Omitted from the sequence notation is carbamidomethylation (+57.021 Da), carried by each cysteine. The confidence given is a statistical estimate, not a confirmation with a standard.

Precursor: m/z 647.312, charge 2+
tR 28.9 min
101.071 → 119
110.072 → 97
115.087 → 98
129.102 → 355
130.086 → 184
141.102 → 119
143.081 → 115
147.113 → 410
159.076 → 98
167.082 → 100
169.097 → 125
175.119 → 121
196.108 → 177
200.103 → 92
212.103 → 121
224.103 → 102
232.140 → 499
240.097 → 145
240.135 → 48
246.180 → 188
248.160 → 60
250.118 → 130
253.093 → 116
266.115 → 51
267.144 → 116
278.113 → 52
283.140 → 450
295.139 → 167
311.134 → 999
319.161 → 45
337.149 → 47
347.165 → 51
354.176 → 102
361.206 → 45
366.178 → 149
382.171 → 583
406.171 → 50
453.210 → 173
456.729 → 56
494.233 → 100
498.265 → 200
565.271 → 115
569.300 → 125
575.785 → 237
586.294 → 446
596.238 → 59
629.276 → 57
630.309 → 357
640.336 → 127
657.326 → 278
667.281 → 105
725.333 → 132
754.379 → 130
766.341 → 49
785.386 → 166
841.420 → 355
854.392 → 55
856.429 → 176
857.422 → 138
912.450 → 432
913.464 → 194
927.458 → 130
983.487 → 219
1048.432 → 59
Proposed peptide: [Gln->pyro-Glu]-QGAAAASNAAHDVK
Assignment confidence: very high
PTMs: cyclisation to pyroglutamate on the N-terminus; Molecular formula: C53H84N18O20; Theoretical neutral mass: 1292.6109 Da; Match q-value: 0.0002; Protein match: Uncharacterized protein (D9Q98_001403, A0A9D4U1S6); Position in protein: 184-197; Protein's organism: Chlorella vulgaris; Observed mass: 1292.609 Da; Order not shown by the fragments: Q1-A3
Explained peaks: 101.071 (imm(Q)) | 110.072 (imm(H)) | 115.087 (AA-CO internal) | 129.102 (y1-H2O) | 130.086 (y1-NH3) | 143.081 (AA internal) | 147.113 (y1) | 159.076 (AS internal) | 200.103 (GAA internal) | 212.103 (a3) | 240.097 (b3) | 246.180 (y2) | 253.093 (HD internal) | 283.140 (a4) | 311.134 (b4) | 354.176 (a5) | 361.206 (y3) | 382.171 (b5) | 453.210 (b6) | 456.729 (y9^2) | 498.265 (y4) | 569.300 (y5) | 640.336 (y6) | 754.379 (y7) | 841.420 (y8) | 912.450 (y9) | 983.487 (y10) | 1048.432 (b12)

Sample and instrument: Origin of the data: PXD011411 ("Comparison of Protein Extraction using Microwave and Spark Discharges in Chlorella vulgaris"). Origin (species): Chlorella vulgaris. Pellets bead-homogenised in TRIS/NaCl/TCEP buffer with CHAPS rinse; acetone precipitation, TCEP reduction, iodoacetamide alkylation, trypsin digestion, C18 stage-tip desalting; nano-LC reversed-phase C18 245 min gradient on Q Exactive, DDA Top10 HCD, label-free. Sample details: material: whole cells; treatment: spark discharge; extract: pellet; time: directly processed. Proteolysis: trypsin. Instrument: Q Exactive; fragmentation: HCD.